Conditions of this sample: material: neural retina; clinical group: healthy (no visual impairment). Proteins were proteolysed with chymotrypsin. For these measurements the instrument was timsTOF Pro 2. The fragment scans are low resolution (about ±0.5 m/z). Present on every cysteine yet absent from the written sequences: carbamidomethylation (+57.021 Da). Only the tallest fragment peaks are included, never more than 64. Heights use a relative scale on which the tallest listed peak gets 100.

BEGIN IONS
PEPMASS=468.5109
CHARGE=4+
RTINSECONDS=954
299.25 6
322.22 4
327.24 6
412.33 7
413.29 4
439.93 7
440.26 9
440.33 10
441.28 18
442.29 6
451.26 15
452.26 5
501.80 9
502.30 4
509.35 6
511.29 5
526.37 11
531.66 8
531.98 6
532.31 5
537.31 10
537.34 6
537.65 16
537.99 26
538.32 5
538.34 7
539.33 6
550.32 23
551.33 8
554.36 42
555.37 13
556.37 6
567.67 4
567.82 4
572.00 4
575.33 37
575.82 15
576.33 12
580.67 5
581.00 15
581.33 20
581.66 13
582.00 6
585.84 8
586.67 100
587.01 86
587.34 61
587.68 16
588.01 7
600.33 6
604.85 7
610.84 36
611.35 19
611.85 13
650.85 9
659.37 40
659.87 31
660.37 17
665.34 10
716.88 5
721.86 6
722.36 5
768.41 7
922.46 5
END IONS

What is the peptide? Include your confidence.
IGRLNPAAREKDVERF (confidence 99%)

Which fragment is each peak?
y15+++ = 586.67 | b5 = 554.36 | y11++ = 659.37 | y9++ = 575.33 | y10++ = 610.84 | y4 = 550.32 | y3 = 451.26 | b5 13C = 555.37 | a5 = 526.37 | b5-NH3 = 537.31 | y5 = 665.34 | b4 = 440.33 | y4 13C = 551.33 | b3 = 327.24 | a3 = 299.25 | b7 = 722.36 | y4-H2O = 532.31 | y7 = 922.46 | y3 13C = 452.26 | y2 = 322.22

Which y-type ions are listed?
y2, y3, y4, y5, y7, y9, y10, y11 and y15.

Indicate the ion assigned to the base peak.
For m/z 586.67, the assignment is y15+++: the last 15 residues (GRLNPAAREKDVERF), charge 3+.